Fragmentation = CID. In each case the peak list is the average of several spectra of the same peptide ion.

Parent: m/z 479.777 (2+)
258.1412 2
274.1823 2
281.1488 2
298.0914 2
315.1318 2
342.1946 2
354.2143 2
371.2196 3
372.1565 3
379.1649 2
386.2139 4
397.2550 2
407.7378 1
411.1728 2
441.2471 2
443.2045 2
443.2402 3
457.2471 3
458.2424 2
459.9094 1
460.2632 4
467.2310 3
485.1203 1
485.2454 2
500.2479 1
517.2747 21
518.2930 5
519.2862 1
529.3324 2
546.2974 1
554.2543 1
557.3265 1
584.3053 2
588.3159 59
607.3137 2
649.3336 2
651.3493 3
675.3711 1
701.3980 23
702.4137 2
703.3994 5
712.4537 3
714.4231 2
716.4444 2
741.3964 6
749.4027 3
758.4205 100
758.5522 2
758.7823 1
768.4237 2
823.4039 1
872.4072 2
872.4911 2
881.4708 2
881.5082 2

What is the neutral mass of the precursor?
That works out to 957.539 Da: (m/z − 1.00728) × 2.

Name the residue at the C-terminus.
R (arginine).

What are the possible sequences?
SLGLAGWVR
Posterior probability: 99%

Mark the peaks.
274.1823 = y2; 460.2632 = y3; 517.2747 = y4; 588.3159 = y5; 701.3980 = y6; 758.4205 = y7; 258.1412 = b3; 371.2196 = b4; 443.2402 = y3-NH3; 500.2479 = y4-NH3; 741.3964 = y7-NH3

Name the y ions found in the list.
y2, y3, y4, y5, y6 and y7.

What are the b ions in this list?
b3 and b4.

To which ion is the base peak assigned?
The ion y7 gives the peak at m/z 758.4205; it corresponds to the last 7 residues (GLAGWVR), charge 1+.